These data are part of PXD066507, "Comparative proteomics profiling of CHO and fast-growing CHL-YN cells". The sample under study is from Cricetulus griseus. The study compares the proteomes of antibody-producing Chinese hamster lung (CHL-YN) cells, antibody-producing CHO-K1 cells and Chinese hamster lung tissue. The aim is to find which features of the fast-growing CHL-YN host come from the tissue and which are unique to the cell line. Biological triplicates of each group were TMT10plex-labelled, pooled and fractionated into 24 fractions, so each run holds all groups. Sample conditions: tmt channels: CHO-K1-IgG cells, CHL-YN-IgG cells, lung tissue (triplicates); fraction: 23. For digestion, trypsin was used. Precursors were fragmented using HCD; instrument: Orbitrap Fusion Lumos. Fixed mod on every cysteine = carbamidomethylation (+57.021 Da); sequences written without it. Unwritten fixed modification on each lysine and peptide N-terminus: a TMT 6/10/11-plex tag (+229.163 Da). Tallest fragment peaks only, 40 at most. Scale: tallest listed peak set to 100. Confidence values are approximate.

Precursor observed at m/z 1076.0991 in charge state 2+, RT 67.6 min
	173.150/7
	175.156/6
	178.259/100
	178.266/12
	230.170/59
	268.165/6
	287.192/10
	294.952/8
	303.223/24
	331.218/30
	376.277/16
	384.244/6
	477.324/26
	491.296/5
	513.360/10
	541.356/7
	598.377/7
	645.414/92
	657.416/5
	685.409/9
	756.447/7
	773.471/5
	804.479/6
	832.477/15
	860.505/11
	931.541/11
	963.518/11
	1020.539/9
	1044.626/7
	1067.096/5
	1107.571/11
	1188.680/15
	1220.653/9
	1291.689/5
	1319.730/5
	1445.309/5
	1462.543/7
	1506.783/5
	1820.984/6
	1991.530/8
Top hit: TPIGSFMGSLASQPATK
Conf.: confident
Mods: only the fixed ones; Calculated mass: 2150.1811 Da; Precursor mass error: +1.2 ppm; Bond coverage: 14 of 16; Stretches of unproven order: P2-I3, P14-A15
Matched peaks:
intact tag: 230.170
PIG internal: 268.165
a1: 303.223
b1: 331.218
y1: 376.277
y2: 477.324
a3: 513.360
b3: 541.356
b4: 598.377
y4: 645.414
a5: 657.416
b5: 685.409
y5-NH3: 756.447
y5: 773.471
a6: 804.479
b6: 832.477
y6: 860.505
y7: 931.541
b7: 963.518
b8: 1020.539
y8: 1044.626
prec-H2O++: 1067.096
b9: 1107.571
y10: 1188.680
b10: 1220.653
b11: 1291.689
y11: 1319.730
b13: 1506.783
y16: 1820.984